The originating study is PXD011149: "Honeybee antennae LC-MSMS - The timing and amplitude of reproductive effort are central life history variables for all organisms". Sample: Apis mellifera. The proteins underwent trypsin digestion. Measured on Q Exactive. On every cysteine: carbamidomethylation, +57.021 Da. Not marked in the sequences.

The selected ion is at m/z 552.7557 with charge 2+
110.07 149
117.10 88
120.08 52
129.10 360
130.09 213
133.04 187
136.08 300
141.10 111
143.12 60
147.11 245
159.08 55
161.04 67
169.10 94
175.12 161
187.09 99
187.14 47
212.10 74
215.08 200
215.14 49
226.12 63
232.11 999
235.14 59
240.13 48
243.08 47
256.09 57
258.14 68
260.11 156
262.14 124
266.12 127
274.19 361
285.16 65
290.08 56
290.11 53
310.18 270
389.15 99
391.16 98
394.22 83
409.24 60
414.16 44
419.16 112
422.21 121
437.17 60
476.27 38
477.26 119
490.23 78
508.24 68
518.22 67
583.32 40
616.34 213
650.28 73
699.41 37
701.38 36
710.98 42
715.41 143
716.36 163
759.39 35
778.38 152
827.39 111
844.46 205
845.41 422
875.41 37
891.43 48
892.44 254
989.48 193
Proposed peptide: CVEGSYVYK
Match confidence: confident
Mods: only the fixed ones
Molecular formula: C49H73N11O16S
Theoretical neutral mass: 1103.4957 Da
Bond coverage: 5 of 8
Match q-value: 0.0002
Source protein: Rab GDP dissociation inhibitor (411765, A0A7M7R9B8)
Location: 103-111
Interpreted peaks: y1-H2O at 129.10, y1-NH3 at 130.09, a1 at 133.04, imm. Y at 136.08, y1 at 147.11, a2 at 232.11, b2 at 260.11, y2 at 310.18, b3 at 389.15, y3 at 409.24, int. EGSY at 437.17, y6 at 716.36, y7-H2O at 827.39, y7 at 845.41